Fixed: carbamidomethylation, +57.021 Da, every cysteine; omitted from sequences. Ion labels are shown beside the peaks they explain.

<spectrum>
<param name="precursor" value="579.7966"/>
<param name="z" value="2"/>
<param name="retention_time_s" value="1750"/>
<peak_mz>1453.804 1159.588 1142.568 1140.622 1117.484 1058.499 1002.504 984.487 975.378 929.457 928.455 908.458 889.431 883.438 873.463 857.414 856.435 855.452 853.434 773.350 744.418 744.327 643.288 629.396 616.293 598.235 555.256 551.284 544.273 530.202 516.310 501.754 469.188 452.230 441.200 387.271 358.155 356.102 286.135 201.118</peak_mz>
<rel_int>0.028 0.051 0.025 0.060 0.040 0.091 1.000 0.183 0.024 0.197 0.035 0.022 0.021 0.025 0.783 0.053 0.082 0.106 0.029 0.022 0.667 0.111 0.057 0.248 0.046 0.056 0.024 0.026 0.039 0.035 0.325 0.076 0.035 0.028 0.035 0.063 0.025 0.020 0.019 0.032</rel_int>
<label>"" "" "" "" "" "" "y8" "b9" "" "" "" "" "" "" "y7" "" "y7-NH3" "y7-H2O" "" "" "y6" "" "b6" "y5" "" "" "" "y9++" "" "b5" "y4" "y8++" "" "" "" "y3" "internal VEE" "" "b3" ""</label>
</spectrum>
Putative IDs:
1. GVEEDLELVR [very strong]
Mods: none
Formula: C49H83N13O19
Calculated mass: 1157.5928 Da
Precursor mass error: -12.2 ppm
From protein: Sec20 C-terminal domain-containing protein (PDIGIT_LOCUS2078, A0A9W4U439)
Taxon: Periconia digitata
Neutral mass: 1157.579 Da
Order not fixed by the main ion series: L8-V9

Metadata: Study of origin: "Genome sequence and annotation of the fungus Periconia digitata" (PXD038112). Sample: Periconia digitata. Experimental condition: strain: Y3 (CNCM I-4278); material: mycelium. Digestion of the proteins employed trypsin. MS used: timsTOF Pro.